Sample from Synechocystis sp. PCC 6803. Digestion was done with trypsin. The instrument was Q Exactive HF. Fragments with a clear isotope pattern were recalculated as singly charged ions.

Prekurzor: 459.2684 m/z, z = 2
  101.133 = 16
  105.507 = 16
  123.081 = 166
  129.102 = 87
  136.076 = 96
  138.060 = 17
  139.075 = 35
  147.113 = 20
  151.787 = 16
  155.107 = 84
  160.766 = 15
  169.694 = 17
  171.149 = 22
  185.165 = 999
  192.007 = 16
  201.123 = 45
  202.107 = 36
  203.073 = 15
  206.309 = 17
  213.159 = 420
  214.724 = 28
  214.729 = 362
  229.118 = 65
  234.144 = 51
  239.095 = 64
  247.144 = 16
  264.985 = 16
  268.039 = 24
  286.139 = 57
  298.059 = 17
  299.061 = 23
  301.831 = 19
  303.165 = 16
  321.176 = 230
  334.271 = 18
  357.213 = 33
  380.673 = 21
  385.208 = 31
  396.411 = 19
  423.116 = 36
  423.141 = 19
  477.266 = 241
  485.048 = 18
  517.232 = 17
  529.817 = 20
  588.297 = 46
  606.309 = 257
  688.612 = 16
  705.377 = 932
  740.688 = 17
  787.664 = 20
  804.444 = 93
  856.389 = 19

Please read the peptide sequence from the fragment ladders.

The neutral mass of the precursor (m/z 459.2684, 2+) is 916.522 Da.

y-ion series, C-terminus onward, starting at 19.018 (water plus a proton):
y1 147.113: +128.095 = K
y2 234.144: +87.031 = S
y3 321.176: +87.032 = S
y 477.266: +156.090 = a gap consistent with R, or G + V
y 606.309: +129.043 = E
y 705.377: +99.068 = V
y 804.444: +99.067 = V
How far from the last y ion to MH+? 113.09 = L/I

These singly charged ions give only part of the sequence: LVVE(156.090 Da)SSK. Mass does not tell L from I, so L stands for either.

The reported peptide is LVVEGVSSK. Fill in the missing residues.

156.090: GV, 156.090 by calculation
Peptide mass: 916.523 Da (calculated).

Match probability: 99%
Peak identities:
147.113: y_1
234.144: y_2
321.176: y_3
477.266: y_5
606.309: y_6
705.377: y_7
804.444: y_8
213.159: b_2
129.102: y_1-H2O
303.165: y_3-H2O
588.297: y_6-H2O
185.165: a_2
201.123: internal VE-CO
229.118: internal VE
286.139: internal VEG
385.208: internal VVEG